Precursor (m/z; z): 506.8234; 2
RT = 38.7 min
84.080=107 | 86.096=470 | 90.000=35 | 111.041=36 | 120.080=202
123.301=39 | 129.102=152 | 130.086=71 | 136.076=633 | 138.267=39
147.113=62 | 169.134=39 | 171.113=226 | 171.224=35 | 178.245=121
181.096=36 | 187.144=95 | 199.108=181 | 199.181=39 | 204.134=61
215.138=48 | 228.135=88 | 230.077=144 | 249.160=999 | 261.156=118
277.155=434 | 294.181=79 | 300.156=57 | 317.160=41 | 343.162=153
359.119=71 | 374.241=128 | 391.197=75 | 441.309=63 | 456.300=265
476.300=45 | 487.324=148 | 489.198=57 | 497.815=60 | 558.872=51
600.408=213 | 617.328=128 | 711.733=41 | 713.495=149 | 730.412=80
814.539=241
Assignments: 84.080 imm K-NH3 | 86.096 imm L/I | 129.102 y1-H2O | 130.086 y1-NH3 | 147.113 y1 | 171.113 a2 | 181.096 b2-H2O | 199.108 b2 | 204.134 y2 | 228.135 internal IGG | 261.156 y3 | 300.156 b3 | 374.241 y4 | 441.309 internal TILI | 456.300 y9++ | 487.324 y5 | 497.815 prec-H2O++ | 600.408 y6 | 713.495 y7 | 814.539 y8
Peptide matches: {"TPTILIIGGK": 0.99}
Mods: none | Elemental formula: C47H85N11O13 | Calculated mass: 1011.6328 Da | Share of listed intensity explained: 44% | Bonds covered: 9 of 9 | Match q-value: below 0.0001 | Order taken from the database: none

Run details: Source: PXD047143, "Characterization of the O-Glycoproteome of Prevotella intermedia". Taxonomy: Prevotella intermedia ATCC 25611 = DSM 20706. Sample conditions: strain: ATCC 25611. The protease here was trypsin. The data come from Orbitrap Fusion Lumos.